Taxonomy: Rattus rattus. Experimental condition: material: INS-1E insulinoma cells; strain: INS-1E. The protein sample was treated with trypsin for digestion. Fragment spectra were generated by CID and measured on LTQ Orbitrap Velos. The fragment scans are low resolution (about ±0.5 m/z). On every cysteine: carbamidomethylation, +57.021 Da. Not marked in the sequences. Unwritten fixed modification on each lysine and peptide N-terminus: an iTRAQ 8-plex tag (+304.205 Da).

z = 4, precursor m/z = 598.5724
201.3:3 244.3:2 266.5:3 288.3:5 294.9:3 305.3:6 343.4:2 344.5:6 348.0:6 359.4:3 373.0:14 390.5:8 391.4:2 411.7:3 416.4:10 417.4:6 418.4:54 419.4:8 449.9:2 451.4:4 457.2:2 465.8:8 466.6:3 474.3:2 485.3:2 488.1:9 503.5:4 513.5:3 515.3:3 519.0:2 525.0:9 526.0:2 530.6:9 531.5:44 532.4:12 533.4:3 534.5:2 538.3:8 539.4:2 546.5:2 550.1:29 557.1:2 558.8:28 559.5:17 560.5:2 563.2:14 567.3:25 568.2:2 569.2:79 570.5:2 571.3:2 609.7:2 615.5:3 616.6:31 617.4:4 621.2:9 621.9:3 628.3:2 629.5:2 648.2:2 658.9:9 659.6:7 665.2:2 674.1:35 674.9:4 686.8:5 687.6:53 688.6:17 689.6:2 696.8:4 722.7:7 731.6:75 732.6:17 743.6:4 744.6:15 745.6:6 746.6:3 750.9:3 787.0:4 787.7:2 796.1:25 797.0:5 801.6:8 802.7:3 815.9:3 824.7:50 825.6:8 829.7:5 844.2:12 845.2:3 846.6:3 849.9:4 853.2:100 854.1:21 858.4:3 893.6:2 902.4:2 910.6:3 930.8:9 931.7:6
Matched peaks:
373.0: b5++
390.5: a1
416.4: y4++
418.4: b1
419.4: b1 13C
451.4: y1
465.8: y5++ or b7++
488.1: y10+++
530.6: y6++
531.5: b2
532.4: b2 13C
538.3: y2
539.4: y2 13C
550.1: y12+++ or y7-H2O++
569.2: y13+++
616.6: y8++
621.2: y15+++
658.9: y16+++
674.1: y9++
687.6: b4
688.6: b4 13C
731.6: y10++ or b12++
744.6: b5
745.6: b5 13C
796.1: y11++
801.6: b6
802.7: b6 13C
824.7: y12++
844.2: y13-H2O++
853.2: y13++
930.8: y5 or b7
Best hit: ILGVGGEDDDGEVHRSK 99%
PTMs: only the fixed ones
Share of listed intensity explained: 69%
Bond coverage: 12 of 16
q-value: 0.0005
From protein: Tumor protein p53-inducible protein 11 (Tp53i11, B3DMA0)
Measured neutral mass: 2390.260 Da
Stretches of unproven order: G3-V4, D10-G11, E12-V13, H14-R15